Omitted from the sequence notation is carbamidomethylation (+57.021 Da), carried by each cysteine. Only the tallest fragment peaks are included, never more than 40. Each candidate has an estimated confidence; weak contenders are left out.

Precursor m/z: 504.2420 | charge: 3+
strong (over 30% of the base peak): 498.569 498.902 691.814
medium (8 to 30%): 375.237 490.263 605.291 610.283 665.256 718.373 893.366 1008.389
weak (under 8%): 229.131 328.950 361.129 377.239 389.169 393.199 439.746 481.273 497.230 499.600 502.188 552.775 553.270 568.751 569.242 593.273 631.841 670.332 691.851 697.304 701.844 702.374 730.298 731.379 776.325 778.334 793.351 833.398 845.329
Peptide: KYDRDDLDDLSR, 99%
Calculated monoisotopic mass: 1509.7059 Da
Error: -1.2 ppm
Matched intensity: 71%
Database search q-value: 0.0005
Measured neutral mass: 1509.704 Da
Ions assigned:
| m/z | ion |
|---|---|
| 375.237 | y3 |
| 490.263 | y4 |
| 605.291 | y5 |
| 718.373 | y6 |
| 833.398 | y7 |
| 552.775 | y9++ |
| 610.283 | y10++ |
| 691.814 | y11++ |
| 793.351 | b6 |
| 568.751 | b9++ |
| 776.325 | b6-NH3 |
| 498.569 | parent-NH3+++ |
| 502.188 | internal-DRDD |
| 498.902 | parent-NH3+++ isotope |

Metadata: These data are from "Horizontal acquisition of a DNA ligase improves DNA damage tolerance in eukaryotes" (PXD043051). The sample is from Adineta vaga. Sample conditions: material: whole animal soluble protein extract. Proteins were cut into peptides with trypsin. What were the spectra measured on? timsTOF Pro.